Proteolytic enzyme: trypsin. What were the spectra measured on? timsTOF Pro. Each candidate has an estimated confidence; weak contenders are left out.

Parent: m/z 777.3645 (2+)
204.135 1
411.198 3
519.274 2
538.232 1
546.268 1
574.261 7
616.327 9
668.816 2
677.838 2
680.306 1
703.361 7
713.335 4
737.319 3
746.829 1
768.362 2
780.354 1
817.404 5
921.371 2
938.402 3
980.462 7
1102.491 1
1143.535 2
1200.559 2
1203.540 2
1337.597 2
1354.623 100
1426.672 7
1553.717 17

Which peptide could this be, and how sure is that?
- AGAPGGYYNSPSLDGK [0.99]

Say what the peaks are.
mz,ion
204.135,y2
411.198,b6
519.274,y5
538.232,int(PGGYY)
546.268,a7
574.261,b7
616.327,y6
668.816,y13-H2O++
703.361,y7
713.335,y14++
737.319,b8
768.362,parent-H2O++
817.404,y8
921.371,b10-NH3
938.402,b10
980.462,y9
1143.535,y10
1200.559,y11
1337.597,y13-NH3
1354.623,y13
1553.717,parent

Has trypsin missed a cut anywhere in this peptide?
The peptide contains none.

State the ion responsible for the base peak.
m/z 1354.623: y13, the last 13 residues (PGGYYNSPSLDGK), charge 1+.